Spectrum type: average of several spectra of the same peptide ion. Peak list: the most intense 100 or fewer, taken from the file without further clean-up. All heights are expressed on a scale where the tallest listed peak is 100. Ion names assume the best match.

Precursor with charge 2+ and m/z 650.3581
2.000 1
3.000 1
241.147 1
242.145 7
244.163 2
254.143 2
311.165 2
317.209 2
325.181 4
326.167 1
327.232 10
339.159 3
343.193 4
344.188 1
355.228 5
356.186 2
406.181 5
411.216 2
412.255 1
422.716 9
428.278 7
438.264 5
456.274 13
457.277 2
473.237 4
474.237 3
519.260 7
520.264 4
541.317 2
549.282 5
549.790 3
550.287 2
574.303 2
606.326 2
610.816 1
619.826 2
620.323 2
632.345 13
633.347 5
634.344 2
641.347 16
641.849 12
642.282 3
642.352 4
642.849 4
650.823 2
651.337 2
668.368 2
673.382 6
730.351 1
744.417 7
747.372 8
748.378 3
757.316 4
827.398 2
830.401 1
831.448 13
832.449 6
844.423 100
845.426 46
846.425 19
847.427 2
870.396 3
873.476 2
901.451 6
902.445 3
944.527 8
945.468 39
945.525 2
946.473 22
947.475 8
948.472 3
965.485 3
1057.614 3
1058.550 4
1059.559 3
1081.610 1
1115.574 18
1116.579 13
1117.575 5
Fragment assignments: 406.181 y3, 519.260 y4, 632.345 y5, 747.372 y6, 844.423 y7, 422.716 y7^2, 945.468 y8, 473.237 y8^2, 1058.550 y9, 1115.574 y10, 242.145 b3, 355.228 b4, 456.274 b5, 730.351 y6-NH3, 827.398 y7-NH3, 549.282 y10-H2O^2, 606.326 y11-NH3^2, 438.264 b5-H2O, 327.232 a4, 428.278 a5, 641.347 parent-H2O^2, 326.167 internal-PDL, 457.277 b5 iso1, 520.264 y4 iso1, 549.790 y10-H2O^2 iso1, 550.287 y10-H2O^2 iso2, 633.347 y5 iso1, 634.344 y5 iso2, 641.849 parent-H2O^2 iso1, 642.352 parent-H2O^2 iso2, 642.849 parent-H2O^2 iso3, 748.378 y6 iso1, 845.426 y7 iso1, 846.425 y7 iso2, 847.427 y7 iso3, 946.473 y8 iso1, 947.475 y8 iso2, 948.472 y8 iso3, 1059.559 y9 iso1, 1116.579 y10 iso1, 1117.575 y10 iso2
Peptide: ALGLTPDLLAC[Carbamidomethyl]R
Certainty: 99%
Modified residues: carbamidomethylation on C11
Formula: C56H98N16O17S
Calculated mass: 1298.7017 Da
Intensity explained: 80%
Bond coverage: 8 of 11

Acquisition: The sample is from Zea mays. The fragmentation method was CID.